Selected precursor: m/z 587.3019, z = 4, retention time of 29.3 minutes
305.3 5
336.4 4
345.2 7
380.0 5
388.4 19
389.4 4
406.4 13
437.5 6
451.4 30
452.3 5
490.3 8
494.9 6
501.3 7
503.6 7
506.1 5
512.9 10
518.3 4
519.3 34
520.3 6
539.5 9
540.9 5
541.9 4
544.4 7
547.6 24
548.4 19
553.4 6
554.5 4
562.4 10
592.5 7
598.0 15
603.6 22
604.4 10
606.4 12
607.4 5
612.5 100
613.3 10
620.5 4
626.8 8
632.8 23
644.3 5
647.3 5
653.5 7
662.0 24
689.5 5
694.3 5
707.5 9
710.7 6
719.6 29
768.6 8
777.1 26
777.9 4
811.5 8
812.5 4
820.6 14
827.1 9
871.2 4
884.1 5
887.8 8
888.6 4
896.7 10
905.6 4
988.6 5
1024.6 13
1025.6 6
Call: (+304.21)-TLSTSDDVEDRENEK(+304.21), 99%
Modifications: an iTRAQ 8-plex tag on the N-terminus and an iTRAQ 8-plex tag on K15; Molecular formula: C82[13C]14H160N26[15N]2O39; Intensity explained: 53%; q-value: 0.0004; Protein: Exocyst complex component 4 (Exoc4, Q62824)
Peak labels:
  406.4 b1
  451.4 y1
  452.3 y1 13C
  490.3 y5(2+)
  512.9 b7(2+)
  519.3 b2
  520.3 b2 13C
  562.4 b8(2+) or y2-H2O
  606.4 b3
  607.4 b3 13C
  612.5 y7(2+)
  626.8 b9(2+)
  662.0 y8(2+)
  689.5 b4-H2O
  707.5 b4
  719.6 y9(2+)
  777.1 y10(2+)
  820.6 y11(2+)
  827.1 b12(2+)
  884.1 b13(2+)
  1024.6 b7
  1025.6 b7 13C

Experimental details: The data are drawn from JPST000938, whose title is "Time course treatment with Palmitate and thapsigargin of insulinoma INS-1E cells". Sample from Rattus rattus. Sample details: material: INS-1E insulinoma cells; strain: INS-1E. Proteins were subjected to digestion with trypsin. Note that the data were acquired on LTQ Orbitrap Velos with CID fragmentation. Fragment tolerance: 0.5 m/z.